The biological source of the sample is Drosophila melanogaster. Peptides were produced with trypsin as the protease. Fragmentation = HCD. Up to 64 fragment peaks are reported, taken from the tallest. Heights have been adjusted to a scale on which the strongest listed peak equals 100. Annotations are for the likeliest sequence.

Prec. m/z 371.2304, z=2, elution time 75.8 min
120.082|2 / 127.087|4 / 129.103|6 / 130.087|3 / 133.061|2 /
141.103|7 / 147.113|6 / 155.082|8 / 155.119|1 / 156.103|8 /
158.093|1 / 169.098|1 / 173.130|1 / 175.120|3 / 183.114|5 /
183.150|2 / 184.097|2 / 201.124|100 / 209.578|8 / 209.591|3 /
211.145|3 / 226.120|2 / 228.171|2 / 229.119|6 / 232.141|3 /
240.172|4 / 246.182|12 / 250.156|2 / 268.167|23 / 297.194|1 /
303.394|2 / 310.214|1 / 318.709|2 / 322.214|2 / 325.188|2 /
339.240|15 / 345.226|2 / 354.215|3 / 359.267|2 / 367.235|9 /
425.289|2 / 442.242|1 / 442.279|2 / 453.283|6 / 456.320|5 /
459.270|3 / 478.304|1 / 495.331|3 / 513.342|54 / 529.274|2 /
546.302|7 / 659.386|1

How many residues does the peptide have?
Peptide length = 7 residues.

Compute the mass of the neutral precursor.
740.446 Da, from (m/z − 1.00728) × 2.

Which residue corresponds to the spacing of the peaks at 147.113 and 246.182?
The difference is 99.069, which corresponds to valine (V), residue mass 99.068.

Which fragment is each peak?
127.087 int(GP-CO), 129.103 y1-H2O, 130.087 y1-NH3, 147.113 y1, 155.082 int(GP), 183.150 int(PL-CO), 201.124 a2, 211.145 int(PL), 228.171 y2-H2O, 229.119 b2, 246.182 y2, 268.167 int(IGP), 310.214 int(PLV), 359.267 y3, 367.235 int(GPLV), 456.320 y4, 513.342 y5

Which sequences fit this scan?
DIGPLVK [near certain]

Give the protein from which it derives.
NADH-ubiquinone oxidoreductase 75 kDa subunit, mitochondrial (ND-75, Q94511), residues 178 to 184 (shared; other genes: 1).